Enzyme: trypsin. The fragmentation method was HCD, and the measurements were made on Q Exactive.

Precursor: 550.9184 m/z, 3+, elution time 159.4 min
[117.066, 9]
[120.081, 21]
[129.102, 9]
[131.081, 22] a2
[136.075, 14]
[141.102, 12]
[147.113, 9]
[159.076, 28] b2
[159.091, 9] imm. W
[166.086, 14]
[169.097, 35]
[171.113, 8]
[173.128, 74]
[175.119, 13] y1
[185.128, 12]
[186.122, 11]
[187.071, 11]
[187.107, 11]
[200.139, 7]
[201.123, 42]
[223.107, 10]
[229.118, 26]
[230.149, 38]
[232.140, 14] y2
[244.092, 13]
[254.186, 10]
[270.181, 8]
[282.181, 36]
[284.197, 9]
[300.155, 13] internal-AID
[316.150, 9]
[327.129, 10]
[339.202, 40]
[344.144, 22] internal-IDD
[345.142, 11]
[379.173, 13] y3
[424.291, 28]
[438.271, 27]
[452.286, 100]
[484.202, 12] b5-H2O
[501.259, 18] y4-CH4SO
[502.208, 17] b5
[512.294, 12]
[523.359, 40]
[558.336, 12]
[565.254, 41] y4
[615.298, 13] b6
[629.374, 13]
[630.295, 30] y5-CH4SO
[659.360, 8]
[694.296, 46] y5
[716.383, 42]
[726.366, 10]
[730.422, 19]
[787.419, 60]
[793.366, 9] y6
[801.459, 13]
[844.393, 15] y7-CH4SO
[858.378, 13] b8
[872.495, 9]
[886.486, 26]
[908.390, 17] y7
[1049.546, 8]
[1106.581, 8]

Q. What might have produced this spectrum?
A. SAIDDLQDVEWM[Oxidation]GR
Confidence: 0.99

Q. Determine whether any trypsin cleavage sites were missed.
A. None present.

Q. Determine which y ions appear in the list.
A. y1, y2, y3, y4, y5, y6 and y7.

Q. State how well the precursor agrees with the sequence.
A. Referenced to the computed m/z of 550.9191, the error is -1.3 ppm.